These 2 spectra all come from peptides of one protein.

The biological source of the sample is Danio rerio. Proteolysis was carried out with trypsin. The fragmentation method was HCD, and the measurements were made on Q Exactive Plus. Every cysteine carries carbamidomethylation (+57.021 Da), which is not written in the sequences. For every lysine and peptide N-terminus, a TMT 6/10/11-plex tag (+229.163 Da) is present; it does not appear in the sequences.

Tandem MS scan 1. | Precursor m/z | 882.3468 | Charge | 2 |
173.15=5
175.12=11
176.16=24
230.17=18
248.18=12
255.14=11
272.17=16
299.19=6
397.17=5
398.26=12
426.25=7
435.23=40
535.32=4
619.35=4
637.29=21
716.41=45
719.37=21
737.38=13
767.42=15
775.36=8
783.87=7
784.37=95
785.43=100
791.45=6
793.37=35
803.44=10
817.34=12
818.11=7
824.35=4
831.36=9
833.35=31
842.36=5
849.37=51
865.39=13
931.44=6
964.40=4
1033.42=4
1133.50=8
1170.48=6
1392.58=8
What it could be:
#1 S(ph)VHS(ph)DPDSDYPR	99%
Identified fragments: y(1) at 175.12 | intact tag at 230.17 | y(2)-17 at 255.14 | y(2) at 272.17 | b(1) at 397.17 | b(2)-98 at 398.26 | y(3) at 435.23 | b(3)-98 at 535.32 | y(5) at 637.29 | b(5)-98 at 817.34 | y(7)-18 at 831.36 | parent-98(2+) at 833.35 | y(7) at 849.37 | y(8) at 964.40 | y(9)-98 at 1033.42 | y(10)-98 at 1170.48

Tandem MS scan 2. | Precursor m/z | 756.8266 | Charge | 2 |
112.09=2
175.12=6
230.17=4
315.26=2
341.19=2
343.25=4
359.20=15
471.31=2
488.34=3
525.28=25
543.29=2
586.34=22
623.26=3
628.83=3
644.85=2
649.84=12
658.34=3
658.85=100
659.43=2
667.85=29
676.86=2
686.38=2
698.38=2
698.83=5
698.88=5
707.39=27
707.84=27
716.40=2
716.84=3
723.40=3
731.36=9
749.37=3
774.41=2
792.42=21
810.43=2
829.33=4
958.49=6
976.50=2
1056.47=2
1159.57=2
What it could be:
#1 LQDHS(ph)PS(ph)PSR	95%
Identified fragments: Imm-R-17 at 112.09 | y(1) at 175.12 | intact tag at 230.17 | a(1) at 315.26 | y(3)-18 at 341.19 | b(1) at 343.25 | y(3) at 359.20 | b(2) at 471.31 | y(5)-98 at 525.28 | b(3) at 586.34 | y(5) at 623.26 | parent-98(2+) at 707.84 | b(4) at 723.40 | b(5)-98 at 792.42 | y(7)-98 at 829.33 | b(7)-98 at 1056.47

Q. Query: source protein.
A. Tight junction protein ZO-2b isoform X1 (tjp2b, A0AB32U188).

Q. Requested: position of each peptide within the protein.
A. SVHSDPDSDYPR (199-210), LQDHSPSPSR (329-338).

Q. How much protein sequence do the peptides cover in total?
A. Covered: 22 of 1251 residues = 2%.